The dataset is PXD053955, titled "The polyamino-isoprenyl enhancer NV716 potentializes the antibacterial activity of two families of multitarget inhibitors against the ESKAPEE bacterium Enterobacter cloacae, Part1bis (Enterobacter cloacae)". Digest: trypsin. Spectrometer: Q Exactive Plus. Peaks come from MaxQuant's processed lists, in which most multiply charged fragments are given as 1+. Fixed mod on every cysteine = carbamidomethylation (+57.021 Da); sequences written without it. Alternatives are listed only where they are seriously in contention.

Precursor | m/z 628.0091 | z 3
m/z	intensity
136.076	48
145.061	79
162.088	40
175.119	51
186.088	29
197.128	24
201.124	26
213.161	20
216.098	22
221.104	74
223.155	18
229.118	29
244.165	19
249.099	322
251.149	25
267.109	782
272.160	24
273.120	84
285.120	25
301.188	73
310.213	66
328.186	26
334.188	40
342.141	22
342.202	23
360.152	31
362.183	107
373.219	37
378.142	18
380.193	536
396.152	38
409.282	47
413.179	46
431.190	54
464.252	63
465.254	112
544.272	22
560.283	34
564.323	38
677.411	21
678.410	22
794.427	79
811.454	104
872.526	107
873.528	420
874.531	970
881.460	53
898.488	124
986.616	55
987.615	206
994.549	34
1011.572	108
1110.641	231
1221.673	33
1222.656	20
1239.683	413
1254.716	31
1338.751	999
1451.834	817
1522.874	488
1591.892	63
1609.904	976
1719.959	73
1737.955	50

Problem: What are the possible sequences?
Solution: SGQSAIVEVLSPGQRPTR
P(correct): 0.99
Other contenders: -

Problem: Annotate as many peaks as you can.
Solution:
mz,ion
175.119,y1 +R
373.219,y3 +PT
811.454,y7
898.488,y8 +S
1011.572,y9 +L
1110.641,y10 +V
1239.683,y11 +E
1338.751,y12 +V
1451.834,y13 +I
1522.874,y14 +A
1609.904,y15 +S
1737.955,y16 +Q
145.061,b2 +SG
273.120,b3 +Q
360.152,b4 +S
431.190,b5 +A
544.272,b6 +I
794.427,y7-NH3
881.460,y8-NH3
994.549,y9-NH3
1221.673,y11-H2O
1222.656,y11-NH3
1591.892,y15-H2O
1719.959,y16-H2O
342.141,b4-H2O
413.179,b5-H2O
186.088,internal-GQ
201.124,internal-LS
213.161,internal-IV
216.098,internal-QS
229.118,internal-VE
272.160,internal-SAI
328.186,internal-VEV
342.202,internal-IVE

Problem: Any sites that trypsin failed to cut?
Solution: Missed sites: 0.

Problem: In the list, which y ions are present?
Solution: y1, y3, y7, y8, y9, y10, y11, y12, y13, y14, y15 and y16.

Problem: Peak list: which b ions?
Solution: b2, b3, b4, b5 and b6.